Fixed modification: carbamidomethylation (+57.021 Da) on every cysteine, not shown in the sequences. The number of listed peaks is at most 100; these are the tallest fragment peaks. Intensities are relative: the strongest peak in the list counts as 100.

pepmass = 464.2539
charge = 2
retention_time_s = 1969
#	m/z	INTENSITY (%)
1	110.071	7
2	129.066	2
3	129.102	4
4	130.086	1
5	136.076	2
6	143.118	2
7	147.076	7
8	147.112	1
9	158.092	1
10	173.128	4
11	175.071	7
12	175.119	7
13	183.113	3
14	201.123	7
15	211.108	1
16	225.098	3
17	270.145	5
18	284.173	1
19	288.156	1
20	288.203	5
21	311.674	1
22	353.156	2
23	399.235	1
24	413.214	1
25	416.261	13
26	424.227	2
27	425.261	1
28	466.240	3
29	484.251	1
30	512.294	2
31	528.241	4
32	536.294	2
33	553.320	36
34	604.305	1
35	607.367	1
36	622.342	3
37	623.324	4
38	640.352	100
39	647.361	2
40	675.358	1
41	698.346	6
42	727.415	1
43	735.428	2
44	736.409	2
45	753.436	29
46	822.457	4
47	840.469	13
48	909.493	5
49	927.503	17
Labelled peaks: 175.119 y1 +R; 288.203 y2 +L; 416.261 y3 +Q; 553.320 y4 +H; 640.352 y5 +S; 753.436 y6 +I; 840.469 y7 +S; 175.071 b2 +SS; 288.156 b3 +I; 158.092 y1-NH3; 399.235 y3-NH3; 536.294 y4-NH3; 622.342 y5-H2O; 623.324 y5-NH3; 311.674 y5-H2O++; 735.428 y6-H2O; 736.409 y6-NH3; 822.457 y7-H2O; 270.145 b3-H2O; 147.076 a2; 927.503 p; 173.128 internal-SI-CO; 183.113 internal-SI-H2O; 201.123 internal-SI; 225.098 internal-SH; 353.156 internal-SHQ; 466.240 internal-ISHQ; 110.071 Imm-H
Assignment: SSISHQLR [high, 99%]
Mods: none
Matched intensity: 87%

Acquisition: Digestion was done with trypsin. The instrument was Orbitrap Exploris 480.